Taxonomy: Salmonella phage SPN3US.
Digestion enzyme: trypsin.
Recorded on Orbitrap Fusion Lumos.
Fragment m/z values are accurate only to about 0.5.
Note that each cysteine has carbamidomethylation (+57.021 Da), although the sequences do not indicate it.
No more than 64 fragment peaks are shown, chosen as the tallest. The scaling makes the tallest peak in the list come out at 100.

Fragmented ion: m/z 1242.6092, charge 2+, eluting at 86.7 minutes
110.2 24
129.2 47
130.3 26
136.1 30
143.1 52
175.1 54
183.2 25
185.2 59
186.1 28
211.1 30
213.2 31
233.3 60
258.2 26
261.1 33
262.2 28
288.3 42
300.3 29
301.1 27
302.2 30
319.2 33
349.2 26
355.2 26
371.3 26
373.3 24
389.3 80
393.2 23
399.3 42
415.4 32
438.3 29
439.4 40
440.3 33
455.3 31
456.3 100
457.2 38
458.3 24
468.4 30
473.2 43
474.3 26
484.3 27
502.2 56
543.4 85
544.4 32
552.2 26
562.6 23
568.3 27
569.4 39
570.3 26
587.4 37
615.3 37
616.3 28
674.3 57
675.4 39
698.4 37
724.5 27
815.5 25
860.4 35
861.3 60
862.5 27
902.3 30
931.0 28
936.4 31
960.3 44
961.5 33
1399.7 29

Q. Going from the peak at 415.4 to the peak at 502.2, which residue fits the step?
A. Difference 86.8, in line with serine (S) (residue mass 87.0).

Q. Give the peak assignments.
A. 262.2 y(2) +DK | 319.2 y(3) +G | 456.3 y(4) +H | 543.4 y(5) +S | 674.3 y(6) +M | 860.4 y(7) +W | 300.3 b(3) +GIE | 415.4 b(4) +D | 502.2 b(5) +S | 615.3 b(6) +L | 902.3 b(9) +TAD | 302.2 y(3)-NH3 | 438.3 y(4)-H2O | 484.3 b(5)-H2O | 698.4 b(7)-H2O | 143.1 a(2) | 110.2 imm. H | 457.2 y(4) M+1 | 544.4 y(5) M+1

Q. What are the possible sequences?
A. GIEDSLTADGKPLLDVWMSHGDK, probability 0.99

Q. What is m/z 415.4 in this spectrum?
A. m/z 415.4 is due to b(4), that is, the first 4 residues (GIED), charge 1+.

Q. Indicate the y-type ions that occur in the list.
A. y2, y3, y4, y5, y6 and y7.

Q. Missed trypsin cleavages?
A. There are none.

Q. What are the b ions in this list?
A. b3, b4, b5, b6 and b9.